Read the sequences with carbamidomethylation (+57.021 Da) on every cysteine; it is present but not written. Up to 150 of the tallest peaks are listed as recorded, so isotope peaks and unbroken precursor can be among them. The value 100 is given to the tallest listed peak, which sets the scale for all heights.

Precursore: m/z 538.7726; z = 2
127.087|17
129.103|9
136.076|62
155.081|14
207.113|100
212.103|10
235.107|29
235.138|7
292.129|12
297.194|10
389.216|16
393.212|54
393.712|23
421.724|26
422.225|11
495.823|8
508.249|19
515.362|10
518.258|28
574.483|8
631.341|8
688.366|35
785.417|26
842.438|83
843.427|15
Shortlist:
#1 AYGPGLEAGNK: almost certain
Calculated mass: 1075.5298 Da; Protein: Filamin-A (BV898_02899, A0A1W0X6M3); Organism: Hypsibius exemplaris; Measured neutral mass: 1075.531 Da
Matched peaks:
| m/z | ion |
|---|---|
| 127.09 | internal-GP-CO |
| 129.10 | y1-H2O |
| 136.08 | imm Y |
| 155.08 | internal-GP |
| 207.11 | a2 |
| 212.10 | internal-GPG |
| 235.11 | b2 |
| 292.13 | b3 |
| 389.22 | y4 |
| 393.21 | y8²⁺ |
| 393.71 | y8²⁺ M+1 |
| 421.72 | y9²⁺ |
| 422.23 | y9²⁺ M+1 |
| 518.26 | y5 |
| 631.34 | y6 |
| 688.37 | y7 |
| 785.42 | y8 |
| 842.44 | y9 |

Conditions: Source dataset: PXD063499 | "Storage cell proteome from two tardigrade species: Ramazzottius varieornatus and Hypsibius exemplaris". The study covers Ramazzottius varieornatus and Hypsibius exemplaris. Storage cells from 100 starved adults per replicate isolated in HBSS, filtered (35 µm), processed with iST kit (lysis, trypsin digestion); nanoLC C18 120 min gradient, Orbitrap Exploris 480 with FAIMS (CV -45/-60), DDA HCD. Recorded for this sample: material: storage cells; treatment: starved 48 h. The protease used was trypsin. Instrument used: Orbitrap Exploris 480. Fragmentation used: HCD.